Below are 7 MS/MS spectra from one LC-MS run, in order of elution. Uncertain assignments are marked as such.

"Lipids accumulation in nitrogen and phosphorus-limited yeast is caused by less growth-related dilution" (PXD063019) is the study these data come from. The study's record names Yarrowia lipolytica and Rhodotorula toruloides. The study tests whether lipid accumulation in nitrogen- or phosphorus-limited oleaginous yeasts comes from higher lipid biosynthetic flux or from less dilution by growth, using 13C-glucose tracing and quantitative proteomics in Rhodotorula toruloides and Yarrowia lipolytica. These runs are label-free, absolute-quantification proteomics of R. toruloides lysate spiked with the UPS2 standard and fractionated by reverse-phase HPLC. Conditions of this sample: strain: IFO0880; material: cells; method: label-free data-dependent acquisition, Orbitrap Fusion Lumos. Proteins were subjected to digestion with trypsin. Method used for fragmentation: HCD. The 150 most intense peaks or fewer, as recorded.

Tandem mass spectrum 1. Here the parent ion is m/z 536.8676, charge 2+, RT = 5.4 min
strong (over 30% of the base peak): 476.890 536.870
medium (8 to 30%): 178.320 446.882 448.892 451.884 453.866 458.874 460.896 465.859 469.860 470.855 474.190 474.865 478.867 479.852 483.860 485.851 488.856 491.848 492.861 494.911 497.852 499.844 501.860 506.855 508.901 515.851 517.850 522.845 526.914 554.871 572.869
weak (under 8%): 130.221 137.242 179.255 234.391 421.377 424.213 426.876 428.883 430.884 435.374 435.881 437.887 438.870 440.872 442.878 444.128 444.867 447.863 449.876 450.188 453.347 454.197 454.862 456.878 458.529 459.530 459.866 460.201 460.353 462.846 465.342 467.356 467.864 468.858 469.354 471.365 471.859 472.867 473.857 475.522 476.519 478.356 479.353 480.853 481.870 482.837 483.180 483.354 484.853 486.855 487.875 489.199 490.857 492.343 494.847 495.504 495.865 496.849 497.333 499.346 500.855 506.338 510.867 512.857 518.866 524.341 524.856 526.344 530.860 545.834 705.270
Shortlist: none found
Neutral mass: 1071.721 Da

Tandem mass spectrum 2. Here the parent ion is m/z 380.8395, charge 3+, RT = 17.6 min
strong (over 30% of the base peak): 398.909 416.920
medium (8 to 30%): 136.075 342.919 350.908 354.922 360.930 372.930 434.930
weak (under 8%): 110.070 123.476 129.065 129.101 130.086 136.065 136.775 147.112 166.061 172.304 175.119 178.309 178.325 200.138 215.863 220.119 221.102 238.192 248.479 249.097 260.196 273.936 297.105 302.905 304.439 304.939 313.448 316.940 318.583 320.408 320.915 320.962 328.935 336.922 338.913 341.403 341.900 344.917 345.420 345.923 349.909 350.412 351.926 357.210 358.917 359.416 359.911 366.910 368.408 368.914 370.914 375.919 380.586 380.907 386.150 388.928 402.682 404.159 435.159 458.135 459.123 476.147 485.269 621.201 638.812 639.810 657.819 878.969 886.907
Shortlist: unknown
Neutral mass: 1139.497 Da

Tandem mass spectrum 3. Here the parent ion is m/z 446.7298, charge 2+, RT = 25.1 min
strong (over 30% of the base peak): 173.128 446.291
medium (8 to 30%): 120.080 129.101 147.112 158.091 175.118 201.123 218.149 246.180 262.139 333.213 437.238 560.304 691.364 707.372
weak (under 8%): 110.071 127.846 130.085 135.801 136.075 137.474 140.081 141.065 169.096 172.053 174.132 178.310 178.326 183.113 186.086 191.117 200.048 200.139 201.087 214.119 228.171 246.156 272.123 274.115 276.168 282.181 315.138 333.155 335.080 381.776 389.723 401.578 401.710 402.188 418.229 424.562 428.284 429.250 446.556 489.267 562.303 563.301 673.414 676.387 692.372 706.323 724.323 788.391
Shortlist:
1. NAFAAAEAK (95%)
Molecular formula: C39H61N11O13
Neutral mass: 891.445 Da
Annotated peaks:
- y1, 147.112
- y2, 218.149
- y4, 418.229
- y5, 489.267
- y6, 560.304
- y7, 707.372
- b2, 186.086
- b3, 333.155
- y1-H2O, 129.101
- y1-NH3, 130.085
- y2-H2O, 200.139
- y2-NH3, 201.123
- a2, 158.091
- AAA internal, 214.119
- AAE internal, 272.123
- Imm-F, 120.080

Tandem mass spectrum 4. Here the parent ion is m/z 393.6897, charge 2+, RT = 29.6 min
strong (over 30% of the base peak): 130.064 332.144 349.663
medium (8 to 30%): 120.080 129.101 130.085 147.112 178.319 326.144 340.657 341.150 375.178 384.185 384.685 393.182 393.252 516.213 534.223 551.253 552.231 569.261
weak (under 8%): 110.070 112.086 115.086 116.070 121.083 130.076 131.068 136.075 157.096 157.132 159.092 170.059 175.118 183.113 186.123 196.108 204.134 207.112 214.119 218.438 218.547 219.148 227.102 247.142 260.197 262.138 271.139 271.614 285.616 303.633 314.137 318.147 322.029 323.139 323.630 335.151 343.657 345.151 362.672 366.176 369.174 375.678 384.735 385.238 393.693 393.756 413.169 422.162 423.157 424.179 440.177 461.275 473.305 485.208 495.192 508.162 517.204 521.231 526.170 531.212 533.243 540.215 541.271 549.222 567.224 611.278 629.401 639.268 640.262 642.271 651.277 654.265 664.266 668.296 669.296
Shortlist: no confident match
Neutral mass: 785.365 Da

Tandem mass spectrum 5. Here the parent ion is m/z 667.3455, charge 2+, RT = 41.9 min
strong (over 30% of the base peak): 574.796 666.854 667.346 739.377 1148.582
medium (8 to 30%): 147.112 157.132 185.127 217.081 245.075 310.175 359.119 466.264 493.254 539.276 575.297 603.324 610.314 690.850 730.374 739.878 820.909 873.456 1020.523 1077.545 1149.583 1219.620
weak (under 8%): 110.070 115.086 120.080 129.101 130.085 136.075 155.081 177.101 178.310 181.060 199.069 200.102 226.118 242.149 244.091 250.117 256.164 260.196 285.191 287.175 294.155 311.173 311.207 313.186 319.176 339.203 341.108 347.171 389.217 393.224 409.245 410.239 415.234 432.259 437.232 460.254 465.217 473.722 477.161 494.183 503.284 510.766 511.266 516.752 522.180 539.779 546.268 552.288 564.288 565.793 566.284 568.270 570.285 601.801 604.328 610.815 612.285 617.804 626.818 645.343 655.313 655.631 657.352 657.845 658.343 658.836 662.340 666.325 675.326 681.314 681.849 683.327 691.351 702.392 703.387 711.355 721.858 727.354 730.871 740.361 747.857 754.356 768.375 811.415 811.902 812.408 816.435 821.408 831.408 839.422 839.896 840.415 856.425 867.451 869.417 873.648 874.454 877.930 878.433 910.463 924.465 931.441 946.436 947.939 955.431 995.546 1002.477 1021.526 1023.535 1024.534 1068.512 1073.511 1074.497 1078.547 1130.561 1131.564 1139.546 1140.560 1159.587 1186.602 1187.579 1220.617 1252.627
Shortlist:
1. RGGIFNADDQLK (45%)
Neutral mass: 1332.676 Da
Annotated peaks:
- y1, 147.112
- y2, 260.196
- y4, 503.284
- b6, 645.343
- b8, 831.408
- b9, 946.436
- b9++, 473.722
- b10, 1074.497
- b11, 1187.579
- y1-H2O, 129.101
- y1-NH3, 130.085
- y11-H2O, 1159.587
- p-H2O++, 658.343
- p-NH3++, 658.836
- p++, 667.346
- Imm-F, 120.080

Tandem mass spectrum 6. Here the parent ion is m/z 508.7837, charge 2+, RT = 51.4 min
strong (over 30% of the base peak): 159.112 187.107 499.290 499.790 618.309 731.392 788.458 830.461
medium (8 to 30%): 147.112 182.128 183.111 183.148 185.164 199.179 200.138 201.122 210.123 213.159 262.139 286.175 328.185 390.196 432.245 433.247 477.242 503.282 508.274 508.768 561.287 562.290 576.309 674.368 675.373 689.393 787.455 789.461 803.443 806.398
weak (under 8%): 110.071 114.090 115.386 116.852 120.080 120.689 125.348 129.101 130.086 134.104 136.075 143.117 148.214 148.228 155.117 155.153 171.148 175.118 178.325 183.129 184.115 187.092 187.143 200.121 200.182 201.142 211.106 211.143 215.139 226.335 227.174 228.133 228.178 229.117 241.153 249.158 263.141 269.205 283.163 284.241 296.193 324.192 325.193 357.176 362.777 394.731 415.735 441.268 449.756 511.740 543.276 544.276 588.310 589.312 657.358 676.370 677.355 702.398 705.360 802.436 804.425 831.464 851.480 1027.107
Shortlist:
1. SVVIDLGADK (98%)
Molecular formula: C44H77N11O16
Neutral mass: 1015.553 Da
Annotated peaks:
- y1, 147.112
- y2, 262.139
- y4, 390.196
- y5, 503.282
- y6, 618.309
- y7, 731.392
- y8, 830.461
- y8++, 415.735
- b2, 187.107
- b3, 286.175
- y1-H2O, 129.101
- y1-NH3, 130.086
- a2, 159.112
- VID internal, 328.185
- DLGA internal, 357.176
- VIDL internal, 441.268
- y2 iso1, 263.141
- y8 iso1, 831.464

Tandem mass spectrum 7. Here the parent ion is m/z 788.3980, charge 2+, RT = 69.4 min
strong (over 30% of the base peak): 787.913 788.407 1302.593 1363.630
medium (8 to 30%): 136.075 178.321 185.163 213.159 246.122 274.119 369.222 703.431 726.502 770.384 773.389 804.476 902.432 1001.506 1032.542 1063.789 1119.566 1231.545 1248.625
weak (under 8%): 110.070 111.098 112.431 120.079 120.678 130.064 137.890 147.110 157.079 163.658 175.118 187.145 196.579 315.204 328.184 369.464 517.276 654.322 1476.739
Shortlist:
1. VLDESC(nem)TATLASLK (99%)
Molecular formula: C67H114N16O25S
Neutral mass: 1574.781 Da
Annotated peaks:
- y1, 147.110
- y7, 703.431
- y8, 804.476
- y9, 1032.542
- y10, 1119.566
- y11, 1248.625
- y12, 1363.630
- y13, 1476.739
- b2, 213.159
- b3, 328.184
- a2, 185.163